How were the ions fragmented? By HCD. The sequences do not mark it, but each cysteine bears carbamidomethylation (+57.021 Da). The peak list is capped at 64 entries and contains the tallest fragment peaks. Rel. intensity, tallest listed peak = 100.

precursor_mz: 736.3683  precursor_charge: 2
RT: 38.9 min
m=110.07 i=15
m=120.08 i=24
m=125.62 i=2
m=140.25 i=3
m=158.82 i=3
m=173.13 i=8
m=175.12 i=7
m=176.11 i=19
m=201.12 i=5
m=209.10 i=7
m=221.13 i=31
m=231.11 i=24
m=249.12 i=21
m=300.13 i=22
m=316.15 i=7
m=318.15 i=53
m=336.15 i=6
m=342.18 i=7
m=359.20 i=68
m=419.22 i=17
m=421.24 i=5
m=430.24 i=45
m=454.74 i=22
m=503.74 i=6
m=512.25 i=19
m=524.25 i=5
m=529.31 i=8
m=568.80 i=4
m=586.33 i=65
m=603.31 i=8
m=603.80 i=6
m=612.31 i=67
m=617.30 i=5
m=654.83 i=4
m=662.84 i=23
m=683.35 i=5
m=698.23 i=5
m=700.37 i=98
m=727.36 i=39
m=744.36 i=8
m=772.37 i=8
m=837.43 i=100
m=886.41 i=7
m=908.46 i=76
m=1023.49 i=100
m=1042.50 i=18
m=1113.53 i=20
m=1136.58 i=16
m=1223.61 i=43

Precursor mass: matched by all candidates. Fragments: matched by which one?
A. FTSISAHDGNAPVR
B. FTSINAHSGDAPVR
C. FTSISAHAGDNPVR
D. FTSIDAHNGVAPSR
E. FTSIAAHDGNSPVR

(D)
Counting the matched b and y ions gives 11 for A, 10 for B, 11 for C, 23 for D and 11 for E.

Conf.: secure, 99%
Fragment assignments: imm(H) (110.07) | imm(F) (120.08) | internal-SI-CO (173.13) | y1+ (175.12) | internal-SI (201.12) | internal-AH (209.10) | a2+ (221.13) | b2-H2O+ (231.11) | b2+ (249.12) | internal-SID (316.15) | b3-H2O+ (318.15) | b3+ (336.15) | y3-NH3+ (342.18) | y3+ (359.20) | y8++ (419.22) | y4+ (430.24) | y9++ (454.74) | y10-NH3++ (503.74) | y10++ (512.25) | y5+ (529.31) | y11++ (568.80) | y6+ (586.33) | y12-H2O++ (603.31) | y12-NH3++ (603.80) | y12++ (612.31) | b6-H2O+ (617.30) | y13++ (662.84) | y7-NH3+ (683.35) | y7+ (700.37) | precursor-H2O++ (727.36) | a7+ (744.36) | b7+ (772.37) | y8+ (837.43) | b8+ (886.41) | y9+ (908.46) | y10+ (1023.49) | b10+ (1042.50) | b11+ (1113.53) | y11+ (1136.58) | y12+ (1223.61)